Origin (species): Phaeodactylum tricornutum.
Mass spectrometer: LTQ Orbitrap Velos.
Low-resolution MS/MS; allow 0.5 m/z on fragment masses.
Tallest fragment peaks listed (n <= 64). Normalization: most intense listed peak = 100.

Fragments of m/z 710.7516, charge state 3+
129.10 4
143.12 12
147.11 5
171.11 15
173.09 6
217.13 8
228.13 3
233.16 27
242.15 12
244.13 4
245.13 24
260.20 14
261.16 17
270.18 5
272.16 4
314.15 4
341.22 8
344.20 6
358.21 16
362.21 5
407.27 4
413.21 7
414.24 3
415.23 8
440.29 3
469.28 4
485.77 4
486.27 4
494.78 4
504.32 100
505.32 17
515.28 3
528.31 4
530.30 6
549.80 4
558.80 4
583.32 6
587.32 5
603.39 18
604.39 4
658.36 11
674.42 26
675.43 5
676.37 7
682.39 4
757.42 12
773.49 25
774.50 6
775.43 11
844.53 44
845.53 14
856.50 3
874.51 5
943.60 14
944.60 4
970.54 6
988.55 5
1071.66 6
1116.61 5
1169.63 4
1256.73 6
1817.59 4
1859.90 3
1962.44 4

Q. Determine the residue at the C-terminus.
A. The residue is leucine or isoleucine (L/I).

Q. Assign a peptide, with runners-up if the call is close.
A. (itraq8)-TIILAQDGAVSVQLATP(ox)L
Certainty: 0.99
Not ruled out: none

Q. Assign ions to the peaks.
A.
245.13	y2
260.20	b2^2+
530.30	y5
658.36	y6
757.42	y7
844.53	y8
845.53	y8 13C
943.60	y9 or b16^2+
944.60	b6
1071.66	y11
1116.61	b8

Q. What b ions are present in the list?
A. b2, b6 and b8.

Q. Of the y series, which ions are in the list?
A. y2, y5, y6, y7, y8 and y11.

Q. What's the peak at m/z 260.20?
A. At m/z 260.20 the ion is b2^2+, which denotes the first 2 residues (TI), charge 2+.